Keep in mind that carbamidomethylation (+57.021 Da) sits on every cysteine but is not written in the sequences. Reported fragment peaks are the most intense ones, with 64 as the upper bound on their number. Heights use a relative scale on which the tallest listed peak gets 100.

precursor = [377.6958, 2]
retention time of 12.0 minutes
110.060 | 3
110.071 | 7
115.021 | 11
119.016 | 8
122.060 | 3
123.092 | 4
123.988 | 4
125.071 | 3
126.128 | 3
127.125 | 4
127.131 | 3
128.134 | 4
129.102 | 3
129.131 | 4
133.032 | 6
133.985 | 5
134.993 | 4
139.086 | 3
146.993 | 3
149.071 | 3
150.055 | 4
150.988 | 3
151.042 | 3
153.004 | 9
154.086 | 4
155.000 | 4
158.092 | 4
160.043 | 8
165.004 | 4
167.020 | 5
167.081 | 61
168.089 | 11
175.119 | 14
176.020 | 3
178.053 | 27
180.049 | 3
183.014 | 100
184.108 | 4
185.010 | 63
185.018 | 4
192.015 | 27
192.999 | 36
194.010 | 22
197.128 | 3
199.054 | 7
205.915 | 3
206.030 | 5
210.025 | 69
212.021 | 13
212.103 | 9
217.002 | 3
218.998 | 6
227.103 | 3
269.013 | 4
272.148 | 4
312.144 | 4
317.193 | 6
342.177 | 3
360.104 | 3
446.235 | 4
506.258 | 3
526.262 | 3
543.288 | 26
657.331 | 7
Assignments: y1+ 175.119, y3+ 317.193, y4+ 446.235, y5+ 543.288, y5++ 272.148, y6+ 657.331, b2+ 212.103, y1-NH3+ 158.092, y5-NH3+ 526.262, a2+ 184.108
Sequences that fit:
- PNPEAAR [75%]
Observed mass: 753.377 Da

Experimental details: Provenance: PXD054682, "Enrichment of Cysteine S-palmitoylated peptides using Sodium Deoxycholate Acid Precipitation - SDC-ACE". Organisms in this study: Acyrthosiphon pisum and Mus musculus. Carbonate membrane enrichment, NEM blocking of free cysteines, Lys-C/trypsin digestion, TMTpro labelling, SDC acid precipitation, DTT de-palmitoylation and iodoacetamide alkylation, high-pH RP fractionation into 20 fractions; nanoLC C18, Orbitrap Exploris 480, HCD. Sample details: material: tissue membrane protein fraction (pooled TMT mix of six tissues); tmt channels: kidney, heart, brain, liver, brown adipose tissue, white adipose tissue (2 replicates each), tissue mixture; extract: SDC-ACE enriched de-palmitoylated peptides; method: TMTpro labelling, high pH RP fractionation, Orbitrap Exploris 480, HCD; fraction: high pH fraction 01. Proteolysis was carried out with trypsin. Fragmentation used: HCD.